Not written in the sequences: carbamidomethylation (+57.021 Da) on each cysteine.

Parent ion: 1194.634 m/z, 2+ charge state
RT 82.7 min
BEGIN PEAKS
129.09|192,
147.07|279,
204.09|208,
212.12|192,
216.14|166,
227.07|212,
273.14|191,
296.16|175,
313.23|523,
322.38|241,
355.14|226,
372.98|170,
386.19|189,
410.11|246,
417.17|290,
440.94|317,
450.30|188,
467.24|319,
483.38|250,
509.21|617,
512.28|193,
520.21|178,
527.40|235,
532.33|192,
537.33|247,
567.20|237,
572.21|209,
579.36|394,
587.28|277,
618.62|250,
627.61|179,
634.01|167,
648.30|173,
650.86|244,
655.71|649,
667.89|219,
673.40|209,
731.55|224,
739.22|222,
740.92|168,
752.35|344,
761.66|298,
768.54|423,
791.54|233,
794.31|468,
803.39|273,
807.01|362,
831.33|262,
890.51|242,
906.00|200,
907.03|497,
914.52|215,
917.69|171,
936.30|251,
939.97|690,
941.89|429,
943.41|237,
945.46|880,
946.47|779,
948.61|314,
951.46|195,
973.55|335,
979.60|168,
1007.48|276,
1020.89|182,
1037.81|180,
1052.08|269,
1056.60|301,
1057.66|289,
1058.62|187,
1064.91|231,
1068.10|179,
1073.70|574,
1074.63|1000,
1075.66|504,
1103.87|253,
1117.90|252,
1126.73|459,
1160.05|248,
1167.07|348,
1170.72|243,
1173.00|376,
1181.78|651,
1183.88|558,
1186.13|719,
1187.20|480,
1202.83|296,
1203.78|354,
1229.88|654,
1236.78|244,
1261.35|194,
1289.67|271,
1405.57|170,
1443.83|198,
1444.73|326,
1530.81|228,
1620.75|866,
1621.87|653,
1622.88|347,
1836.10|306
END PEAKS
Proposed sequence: LKPGSATLPFFGVQPVMVDAEGK (confidence 99%)
Bonds covered: 10 of 22; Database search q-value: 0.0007; Species: Methylorubrum extorquens; Measured neutral mass: 2387.253 Da; Order not fixed by the main ion series: L1-S5, A6-T7, P9-F11, P15-M17, V18-E21
Assigned peaks: 147.07 is y1; 204.09 is y2; 322.38 is b3-17; 483.38 is b5; 537.33 is b6-17; 587.28 is y11(2+); 618.62 is y6; 627.61 is a7; 655.71 is b7; 731.55 is y7-18; 768.54 is b8; 945.46 is y9; 1073.70 is y10; 1173.00 is y11; 1229.88 is y12; 1443.83 is b14; 1620.75 is y15; 1621.87 is y15 isotope

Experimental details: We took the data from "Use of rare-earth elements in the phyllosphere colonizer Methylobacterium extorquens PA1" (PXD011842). The sample derives from Methylorubrum extorquens PA1. The protein sample was treated with trypsin for digestion. The mass spectrometer used was Orbitrap Fusion, with HCD as the fragmentation method. Fragment masses are of low resolution, good to about 0.5 m/z.